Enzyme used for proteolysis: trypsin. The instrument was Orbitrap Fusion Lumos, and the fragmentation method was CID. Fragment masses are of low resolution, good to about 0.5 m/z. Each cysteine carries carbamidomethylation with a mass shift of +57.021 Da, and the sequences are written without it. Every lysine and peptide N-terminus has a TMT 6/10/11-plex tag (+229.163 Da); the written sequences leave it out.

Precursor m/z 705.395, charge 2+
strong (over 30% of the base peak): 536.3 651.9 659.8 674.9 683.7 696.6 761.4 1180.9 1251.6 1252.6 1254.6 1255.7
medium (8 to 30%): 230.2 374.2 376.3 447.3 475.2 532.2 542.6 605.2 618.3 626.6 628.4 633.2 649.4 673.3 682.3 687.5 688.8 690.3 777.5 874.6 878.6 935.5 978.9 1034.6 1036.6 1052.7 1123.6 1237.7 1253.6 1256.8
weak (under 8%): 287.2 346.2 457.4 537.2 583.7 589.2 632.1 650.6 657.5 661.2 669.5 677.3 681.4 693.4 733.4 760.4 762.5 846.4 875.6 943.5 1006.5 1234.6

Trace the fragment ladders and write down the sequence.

Precursor at m/z 705.395 and 2+, hence neutral mass 1408.775 Da.

y ions: C-terminus first, starting mass water plus a proton (19.018):
y1 376.3: +357.3 = K(+229.16)
y2 536.3: +160.0 = C(+57.02)
y3 649.4: +113.1 = L/I
y4 777.5: +128.1 = Q
y5 878.6: +101.1 = T
y6 935.5: +56.9 = G
y7 1036.6: +101.1 = T
y8 1123.6: +87.0 = S
The last y ion falls 286.2 short of MH+, which corresponds to G with the terminal +229.16

We read the b series from the N-terminus, starting from a proton (1.007):
b1 287.2: +286.2 = G with the terminal +229.16
b2 374.2: +87.0 = S
b3 475.2: +101.0 = T
b4 532.2: +57.0 = G
b5 633.2: +101.0 = T
b6 761.4: +128.2 = Q
b7 874.6: +113.2 = L/I
b8 1034.6: +160.0 = C(+57.02)
(MH+ - H2O) less the final b ion: 357.2 = K(+229.16)

Record: peptide GSTGTQLCK, matched; mass 1408.775 Da, calculated. Telling L from I takes more than these masses.

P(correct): 99%
Peak labels: p-18^2 = 696.6; y2 = 536.3; b6 = 761.4; b7 = 874.6; y1 = 376.3; y3 = 649.4; y6 = 935.5; b8 = 1034.6; y4 = 777.5; y7 = 1036.6; y5 = 878.6; b5 = 633.2; b3 = 475.2; b2 = 374.2; y8 = 1123.6; a3 = 447.3; b4 = 532.2; a2 = 346.2; y4-17 = 760.4; b1 = 287.2; a8 = 1006.5; b7 iso1 = 875.6; a6 = 733.4; y2 iso1 = 537.2; b6 iso1 = 762.5; b3-18 = 457.4